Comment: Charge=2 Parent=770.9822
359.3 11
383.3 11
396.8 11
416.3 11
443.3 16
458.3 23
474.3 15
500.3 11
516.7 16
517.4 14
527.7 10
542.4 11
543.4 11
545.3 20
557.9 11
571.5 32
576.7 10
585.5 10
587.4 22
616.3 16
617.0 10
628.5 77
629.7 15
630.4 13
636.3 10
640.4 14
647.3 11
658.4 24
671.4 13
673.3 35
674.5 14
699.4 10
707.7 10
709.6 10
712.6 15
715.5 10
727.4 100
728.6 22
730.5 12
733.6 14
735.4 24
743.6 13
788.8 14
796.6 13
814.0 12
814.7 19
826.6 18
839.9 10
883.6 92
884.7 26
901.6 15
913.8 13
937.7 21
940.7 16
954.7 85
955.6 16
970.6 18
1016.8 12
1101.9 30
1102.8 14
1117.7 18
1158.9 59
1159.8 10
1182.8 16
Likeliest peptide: LGVIGFAGVVGLVLAR, probability 0.99
Modified residues: none
Chemical formula: C73H125N19O17
Monoisotopic mass: 1539.9501 Da
Matched intensity: 60%
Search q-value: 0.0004
Neutral mass: 1539.950 Da
Residues whose order the peaks leave open: L1-I4, L14-R16
What each peak is: 727.4 is y(7), 883.6 is y(9), 954.7 is y(10), 628.5 is y(6), 1158.9 is y(12), 571.5 is y(5), 1101.9 is y(11), 884.7 is y(9) isotope, 658.4 is b(7), 458.3 is y(4), 728.6 is y(7) isotope, 587.4 is b(6), 814.7 is b(9), 970.6 is b(11), 826.6 is y(8), 1182.8 is b(13), 955.6 is y(10) isotope, 1102.8 is y(11) isotope, 640.4 is b(7)-H2O, 913.8 is b(10), 796.6 is b(9)-H2O, 630.4 is a(7), 383.3 is b(4), 359.3 is y(3), 715.5 is b(8), 1159.8 is y(12) isotope

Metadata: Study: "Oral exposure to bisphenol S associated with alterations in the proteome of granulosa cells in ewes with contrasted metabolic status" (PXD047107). Organism: Ovis aries. Sample details: strain: Ile-de-France; material: granulosa cells from preovulatory follicles; fraction: gel band 4. The enzyme used for digestion was trypsin. Instrument = LTQ Orbitrap Velos. MS2 resolution: low (0.5 m/z tolerance).